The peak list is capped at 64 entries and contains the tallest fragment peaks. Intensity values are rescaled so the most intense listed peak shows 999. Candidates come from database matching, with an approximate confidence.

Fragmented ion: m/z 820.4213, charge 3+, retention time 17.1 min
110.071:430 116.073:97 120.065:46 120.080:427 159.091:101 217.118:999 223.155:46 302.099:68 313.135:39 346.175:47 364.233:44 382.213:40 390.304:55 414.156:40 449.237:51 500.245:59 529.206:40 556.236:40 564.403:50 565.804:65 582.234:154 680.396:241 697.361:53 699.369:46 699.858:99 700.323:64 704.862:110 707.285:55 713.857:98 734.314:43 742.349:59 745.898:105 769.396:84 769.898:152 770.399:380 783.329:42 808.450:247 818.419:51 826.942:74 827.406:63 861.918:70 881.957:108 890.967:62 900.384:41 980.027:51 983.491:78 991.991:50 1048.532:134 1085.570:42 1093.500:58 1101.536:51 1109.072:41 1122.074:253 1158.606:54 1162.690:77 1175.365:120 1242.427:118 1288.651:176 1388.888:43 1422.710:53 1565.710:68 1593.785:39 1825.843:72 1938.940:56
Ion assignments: {"H immonium": 110.071, "y1": 120.065, "F immonium": 120.080, "y2": 217.118, "y3-18": 346.175, "int. HLL": 364.233, "a1": 390.304, "b3": 680.396, "b10^2": 769.898, "b4": 808.450, "b12-18^2": 881.957, "b12^2": 890.967, "b14^2": 991.991, "b15^2": 1048.532, "b16^2": 1122.074, "b8": 1288.651}
Matches: {"(tmtpro)-LFDQFFGEHLLESDLFPT": 0.99}
Calculated mass: 2458.2381 Da; Matched intensity: 50%; Backbone bonds with an ion: 9 of 17; Taxon: Homo sapiens; Neutral mass: 2458.242 Da; Termini: one end was not made by the enzyme; Order not shown by the fragments: L1-D3, F5-E8, H9-L10, L11-E12, S13-D14

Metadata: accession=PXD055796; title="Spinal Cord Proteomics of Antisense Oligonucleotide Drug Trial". Source species: Homo sapiens. Sample conditions: run type: fraction series; material: spinal cord tissue; extract: high-pH reversed-phase peptide fraction; fraction: 05. Enzyme used for proteolysis: trypsin. Instrument: Orbitrap Astral (fragmentation by HCD).